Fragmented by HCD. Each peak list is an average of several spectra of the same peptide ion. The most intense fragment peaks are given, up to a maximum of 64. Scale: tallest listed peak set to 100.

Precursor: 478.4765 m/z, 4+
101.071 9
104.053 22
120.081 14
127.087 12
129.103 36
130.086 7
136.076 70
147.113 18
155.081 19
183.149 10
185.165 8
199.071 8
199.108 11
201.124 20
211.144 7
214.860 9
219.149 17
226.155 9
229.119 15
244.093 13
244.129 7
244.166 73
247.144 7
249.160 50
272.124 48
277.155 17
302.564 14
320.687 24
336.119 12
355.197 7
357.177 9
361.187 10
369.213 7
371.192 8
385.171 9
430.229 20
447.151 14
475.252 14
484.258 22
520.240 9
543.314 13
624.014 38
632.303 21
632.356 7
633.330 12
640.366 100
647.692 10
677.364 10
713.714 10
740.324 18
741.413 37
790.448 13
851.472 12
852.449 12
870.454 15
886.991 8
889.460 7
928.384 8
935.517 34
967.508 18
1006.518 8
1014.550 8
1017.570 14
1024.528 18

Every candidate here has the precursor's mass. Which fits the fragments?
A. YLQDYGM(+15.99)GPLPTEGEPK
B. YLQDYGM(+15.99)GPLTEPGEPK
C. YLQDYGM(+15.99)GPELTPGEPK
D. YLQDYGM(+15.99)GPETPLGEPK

Option D. The matched b and y ions number 10 for A, 10 for B, 11 for C and 14 for D.

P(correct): 0.99
Interpreted peaks: 101.071 [imm(Q)]; 104.053 [imm(M)]; 127.087 [internal GP-CO]; 129.103 [y1-H2O]; 130.086 [y1-NH3]; 136.076 [imm(Y)]; 147.113 [y1]; 155.081 [internal GP]; 183.149 [internal PL-CO]; 199.108 [internal TP]; 211.144 [internal PL]; 226.155 [y2-H2O]; 244.093 [internal QD]; 244.166 [y2]; 249.160 [a2]; 277.155 [b2]; 320.687 [y6 2+]; 336.119 [internal DYG]; 355.197 [y3-H2O]; 357.177 [internal LQD]; 369.213 [internal TPLG]; 385.171 [internal GPET]; 430.229 [y4]; 475.252 [y9-H2O 2+]; 484.258 [y9 2+]; 520.240 [b4]; 543.314 [y5]; 640.366 [y6]; 740.324 [b6]; 741.413 [y7]; 852.449 [y8-H2O]; 870.454 [y8]; 967.508 [y9]; 1006.518 [y10-H2O]; 1024.528 [y10]